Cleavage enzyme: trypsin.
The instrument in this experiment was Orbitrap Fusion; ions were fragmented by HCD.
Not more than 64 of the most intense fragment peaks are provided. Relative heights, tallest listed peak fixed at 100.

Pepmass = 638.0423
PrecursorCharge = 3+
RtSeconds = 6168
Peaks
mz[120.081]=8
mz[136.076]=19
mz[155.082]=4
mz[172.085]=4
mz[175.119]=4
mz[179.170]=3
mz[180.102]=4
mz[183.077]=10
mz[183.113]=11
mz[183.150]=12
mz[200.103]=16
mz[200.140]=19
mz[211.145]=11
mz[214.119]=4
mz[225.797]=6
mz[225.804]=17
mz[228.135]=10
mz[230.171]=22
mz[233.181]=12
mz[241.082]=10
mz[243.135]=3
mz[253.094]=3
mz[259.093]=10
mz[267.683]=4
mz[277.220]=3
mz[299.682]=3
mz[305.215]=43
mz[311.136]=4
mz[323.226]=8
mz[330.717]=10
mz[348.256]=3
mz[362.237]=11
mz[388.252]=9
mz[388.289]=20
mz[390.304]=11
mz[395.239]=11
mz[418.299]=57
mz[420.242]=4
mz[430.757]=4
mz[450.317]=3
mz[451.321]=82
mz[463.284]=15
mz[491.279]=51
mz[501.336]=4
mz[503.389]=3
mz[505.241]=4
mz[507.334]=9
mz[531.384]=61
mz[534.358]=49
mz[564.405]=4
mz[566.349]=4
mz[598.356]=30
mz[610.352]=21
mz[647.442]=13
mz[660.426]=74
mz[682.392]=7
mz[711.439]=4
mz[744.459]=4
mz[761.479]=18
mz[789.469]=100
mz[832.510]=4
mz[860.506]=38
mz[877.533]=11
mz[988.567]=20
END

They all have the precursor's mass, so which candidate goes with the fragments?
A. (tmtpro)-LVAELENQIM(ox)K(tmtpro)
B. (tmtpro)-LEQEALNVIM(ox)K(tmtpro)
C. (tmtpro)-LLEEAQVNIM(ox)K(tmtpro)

The answer is C, (tmtpro)-LLEEAQVNIM(ox)K(tmtpro). The counts of b and y ions that match are 5 for A, 6 for B and 10 for C.

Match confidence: 99%
Interpreted peaks: {"AQ internal": 200.103, "QV-28 internal": 200.140, "VN internal": 214.119, "QV internal": 228.135, "EE-18 internal": 241.082, "LE internal": 243.135, "EE internal": 259.093, "y2-64^2": 267.683, "y2^2": 299.682, "whole tag": 305.215, "a1": 390.304, "b1": 418.299, "y1": 451.321, "a2": 503.389, "b2": 531.384, "y2-64": 534.358, "y2": 598.356, "y3-64": 647.442, "b3": 660.426, "y3": 711.439, "a4": 761.479, "b4": 789.469, "a5": 832.510, "b5": 860.506, "b6": 988.567}